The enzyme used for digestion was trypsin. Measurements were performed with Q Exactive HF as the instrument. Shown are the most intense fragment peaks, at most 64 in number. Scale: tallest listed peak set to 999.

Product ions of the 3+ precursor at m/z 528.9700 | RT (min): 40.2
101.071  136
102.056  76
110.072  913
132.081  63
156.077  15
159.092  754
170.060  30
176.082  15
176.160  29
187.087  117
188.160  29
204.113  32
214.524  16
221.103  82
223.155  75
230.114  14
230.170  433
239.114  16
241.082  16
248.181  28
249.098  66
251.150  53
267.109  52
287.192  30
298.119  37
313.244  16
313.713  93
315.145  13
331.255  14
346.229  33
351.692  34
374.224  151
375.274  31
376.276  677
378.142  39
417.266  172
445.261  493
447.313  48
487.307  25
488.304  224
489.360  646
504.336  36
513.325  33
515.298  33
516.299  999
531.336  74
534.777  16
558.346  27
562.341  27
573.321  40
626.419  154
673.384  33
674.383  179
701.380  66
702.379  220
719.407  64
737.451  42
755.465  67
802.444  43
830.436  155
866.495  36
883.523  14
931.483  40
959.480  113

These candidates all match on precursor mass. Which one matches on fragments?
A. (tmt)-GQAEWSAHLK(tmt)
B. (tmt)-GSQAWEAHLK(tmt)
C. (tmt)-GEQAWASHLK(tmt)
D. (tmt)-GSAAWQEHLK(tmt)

(D)
Match counts for b and y ions: 6 for A, 8 for B, 6 for C and 13 for D.

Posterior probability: 99%
Interpreted peaks:
| m/z | ion |
|---|---|
| 516.299 | b4 |
| 110.072 | immonium H |
| 159.092 | immonium W |
| 376.276 | y1 |
| 489.360 | y2 |
| 445.261 | b3 |
| 230.170 | tag ion |
| 488.304 | a4 |
| 702.379 | b5 |
| 674.383 | a5 |
| 417.266 | a3 |
| 830.436 | b6 |
| 626.419 | y3 |
| 374.224 | b2 |
| 101.071 | immonium Q |
| 959.480 | b7 |
| 313.713 | y3²⁺ |
| 102.056 | immonium E |
| 223.155 | internal HL-CO |
| 755.465 | y4 |
| 249.098 | internal EH-H2O |
| 251.150 | internal HL |
| 267.109 | internal EH |
| 802.444 | a6 |
| 737.451 | y4-H2O |
| 931.483 | a7 |
| 866.495 | y5-NH3 |
| 346.229 | a2 |
| 287.192 | b1 |
| 239.114 | internal EH-CO |
| 230.114 | internal SAA |
| 883.523 | y5 |
| 315.145 | internal WQ |